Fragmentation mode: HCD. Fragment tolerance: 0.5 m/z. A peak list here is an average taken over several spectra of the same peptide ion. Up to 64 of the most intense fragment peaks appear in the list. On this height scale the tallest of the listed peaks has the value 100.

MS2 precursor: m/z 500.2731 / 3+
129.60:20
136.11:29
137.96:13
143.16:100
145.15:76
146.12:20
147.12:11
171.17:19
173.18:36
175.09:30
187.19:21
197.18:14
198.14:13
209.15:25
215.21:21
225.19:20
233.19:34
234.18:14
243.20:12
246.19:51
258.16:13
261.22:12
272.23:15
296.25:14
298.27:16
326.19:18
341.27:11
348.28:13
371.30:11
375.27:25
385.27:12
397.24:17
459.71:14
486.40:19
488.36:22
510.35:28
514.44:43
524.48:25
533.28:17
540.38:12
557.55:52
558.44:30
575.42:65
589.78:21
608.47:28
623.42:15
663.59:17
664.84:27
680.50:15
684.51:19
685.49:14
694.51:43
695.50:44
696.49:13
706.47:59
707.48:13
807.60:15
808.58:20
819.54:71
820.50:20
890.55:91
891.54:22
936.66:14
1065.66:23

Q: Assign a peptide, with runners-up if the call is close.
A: GLITSHALMSLEAR
P(correct): 0.99

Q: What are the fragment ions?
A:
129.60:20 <n/a>
136.11:29 <n/a>
137.96:13 <n/a>
143.16:100 <a2>
145.15:76 <n/a>
146.12:20 <n/a>
147.12:11 <n/a>
171.17:19 <b2>
173.18:36 <n/a>
175.09:30 <y1>
187.19:21 <n/a>
197.18:14 <n/a>
198.14:13 <n/a>
209.15:25 <n/a>
215.21:21 <n/a>
225.19:20 <n/a>
233.19:34 <n/a>
234.18:14 <n/a>
243.20:12 <n/a>
246.19:51 <y2>
258.16:13 <n/a>
261.22:12 <n/a>
272.23:15 <n/a>
296.25:14 <n/a>
298.27:16 <n/a>
326.19:18 <n/a>
341.27:11 <n/a>
348.28:13 <n/a>
371.30:11 <n/a>
375.27:25 <y3>
385.27:12 <b4>
397.24:17 <b8++>
459.71:14 <n/a>
486.40:19 <n/a>
488.36:22 <y4>
510.35:28 <n/a>
514.44:43 <y9++>
524.48:25 <n/a>
533.28:17 <n/a>
540.38:12 <n/a>
557.55:52 <n/a>
558.44:30 <n/a>
575.42:65 <y5>
589.78:21 <n/a>
608.47:28 <y11++>
623.42:15 <n/a>
663.59:17 <n/a>
664.84:27 <y12++>
680.50:15 <b7>
684.51:19 <n/a>
685.49:14 <n/a>
694.51:43 <n/a>
695.50:44 <n/a>
696.49:13 <n/a>
706.47:59 <y6>
707.48:13 <y6 isotope>
807.60:15 <n/a>
808.58:20 <n/a>
819.54:71 <y7>
820.50:20 <y7 isotope>
890.55:91 <y8>
891.54:22 <y8 isotope>
936.66:14 <n/a>
1065.66:23 <n/a>

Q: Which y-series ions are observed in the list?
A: y1, y2, y3, y4, y5, y6, y7, y8, y9, y11 and y12.

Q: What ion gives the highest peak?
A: That peak, m/z 143.16, is a2: the first 2 residues (GL), charge 1+, minus CO.

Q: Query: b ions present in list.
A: b2, b4, b7 and b8.

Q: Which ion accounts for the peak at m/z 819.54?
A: m/z 819.54: y7, the last 7 residues (LMSLEAR), charge 1+.